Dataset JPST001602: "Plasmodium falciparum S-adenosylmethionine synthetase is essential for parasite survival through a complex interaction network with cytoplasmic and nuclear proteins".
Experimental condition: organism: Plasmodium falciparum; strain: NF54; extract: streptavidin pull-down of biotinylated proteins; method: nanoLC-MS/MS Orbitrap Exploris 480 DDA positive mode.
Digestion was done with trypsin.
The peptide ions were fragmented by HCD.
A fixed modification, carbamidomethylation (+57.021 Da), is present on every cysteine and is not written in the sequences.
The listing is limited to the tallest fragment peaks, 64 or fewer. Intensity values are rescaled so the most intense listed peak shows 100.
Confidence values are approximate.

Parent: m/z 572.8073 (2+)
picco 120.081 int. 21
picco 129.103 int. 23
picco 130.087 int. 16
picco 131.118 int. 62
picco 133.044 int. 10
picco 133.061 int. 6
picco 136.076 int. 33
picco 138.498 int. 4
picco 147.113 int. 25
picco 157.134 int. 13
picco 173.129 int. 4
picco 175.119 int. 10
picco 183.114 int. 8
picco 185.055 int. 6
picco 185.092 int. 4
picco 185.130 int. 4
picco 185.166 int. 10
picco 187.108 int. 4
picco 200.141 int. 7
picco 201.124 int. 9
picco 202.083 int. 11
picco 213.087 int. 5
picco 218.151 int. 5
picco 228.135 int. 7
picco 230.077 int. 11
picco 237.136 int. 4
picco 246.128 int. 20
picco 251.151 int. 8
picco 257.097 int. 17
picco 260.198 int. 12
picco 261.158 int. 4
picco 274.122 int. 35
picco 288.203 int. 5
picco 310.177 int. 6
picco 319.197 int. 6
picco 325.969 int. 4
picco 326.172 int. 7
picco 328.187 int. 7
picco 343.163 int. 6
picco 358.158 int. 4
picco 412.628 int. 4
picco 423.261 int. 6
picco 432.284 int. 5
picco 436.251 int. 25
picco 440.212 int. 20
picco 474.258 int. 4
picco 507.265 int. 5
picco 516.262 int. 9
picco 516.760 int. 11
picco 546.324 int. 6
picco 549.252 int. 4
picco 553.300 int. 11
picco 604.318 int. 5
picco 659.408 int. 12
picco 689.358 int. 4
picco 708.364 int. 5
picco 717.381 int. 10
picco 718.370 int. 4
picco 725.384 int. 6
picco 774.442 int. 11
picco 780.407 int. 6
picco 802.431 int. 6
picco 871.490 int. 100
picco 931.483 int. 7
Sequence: ICPDLNITAK 99%
PTMs: only the fixed ones
Calculated mass: 1143.5958 Da
Error: +3.7 ppm
Matched intensity: 51%
Cleavages seen: 9 of 9
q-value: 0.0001
Measured neutral mass: 1143.600 Da
Order not shown by the fragments: none
Fragment annotation:
| m/z | ion |
|---|---|
| 147.113 | y1 |
| 218.151 | y2 |
| 319.197 | y3 |
| 432.284 | y4 |
| 546.324 | y5 |
| 659.408 | y6 |
| 774.442 | y7 |
| 871.490 | y8 |
| 436.251 | y8++ |
| 516.262 | y9++ |
| 274.122 | b2 |
| 129.103 | y1-H2O |
| 130.087 | y1-NH3 |
| 200.141 | y2-H2O |
| 201.124 | y2-NH3 |
| 507.265 | y9-H2O++ |
| 246.128 | a2 |
| 326.172 | int(PDL) |
| 343.163 | int(DLN) |
| 440.212 | int(PDLN) |
| 553.300 | int(PDLNI) |
| 133.044 | Imm-C(cam) |
| 516.760 | y9++ iso1 |